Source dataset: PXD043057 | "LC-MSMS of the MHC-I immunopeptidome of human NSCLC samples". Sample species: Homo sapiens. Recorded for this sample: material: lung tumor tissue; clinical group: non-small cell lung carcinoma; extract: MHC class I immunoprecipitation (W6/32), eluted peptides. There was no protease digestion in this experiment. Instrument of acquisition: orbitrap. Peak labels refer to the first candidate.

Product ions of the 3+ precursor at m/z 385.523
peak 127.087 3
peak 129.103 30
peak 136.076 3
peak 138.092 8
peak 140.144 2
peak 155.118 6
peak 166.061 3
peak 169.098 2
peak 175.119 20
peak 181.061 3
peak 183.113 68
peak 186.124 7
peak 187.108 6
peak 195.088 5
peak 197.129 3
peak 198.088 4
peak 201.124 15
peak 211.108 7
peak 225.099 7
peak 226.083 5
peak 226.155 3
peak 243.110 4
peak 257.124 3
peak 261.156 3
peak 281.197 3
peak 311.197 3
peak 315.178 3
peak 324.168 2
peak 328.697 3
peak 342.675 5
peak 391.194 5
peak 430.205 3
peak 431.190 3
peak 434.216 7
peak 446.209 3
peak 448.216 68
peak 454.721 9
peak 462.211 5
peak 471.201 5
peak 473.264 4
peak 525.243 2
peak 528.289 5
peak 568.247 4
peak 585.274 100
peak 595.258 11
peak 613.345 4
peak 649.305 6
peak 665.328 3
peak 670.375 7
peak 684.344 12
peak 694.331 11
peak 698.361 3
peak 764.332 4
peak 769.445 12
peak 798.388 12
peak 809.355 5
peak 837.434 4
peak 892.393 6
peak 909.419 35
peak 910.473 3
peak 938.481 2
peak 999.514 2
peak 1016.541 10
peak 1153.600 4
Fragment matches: 175.119 is y1, 195.088 is internal-HG, 201.124 is a2, 211.108 is b2-H2O, 243.110 is internal-QN, 342.675 is y6^2, 391.194 is y3, 430.205 is y4-H2O, 431.190 is y4-NH3, 448.216 is y4, 454.721 is y8-H2O^2, 568.247 is y5-NH3, 585.274 is y5, 684.344 is y6, 798.388 is y7, 909.419 is y8-NH3
Plausible peptides:
#1 EVQNVHGSER	0.99
PTMs: none
Calculated monoisotopic mass: 1153.5476 Da
Backbone bonds with an ion: 6 of 9
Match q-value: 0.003
Protein match: Sialoadhesin (SIGLEC1, Q9BZZ2)
Residues: 391-400
Organism: Homo sapiens
Measured neutral mass: 1153.547 Da
Order not shown by the fragments: E1-Q3, S8-E9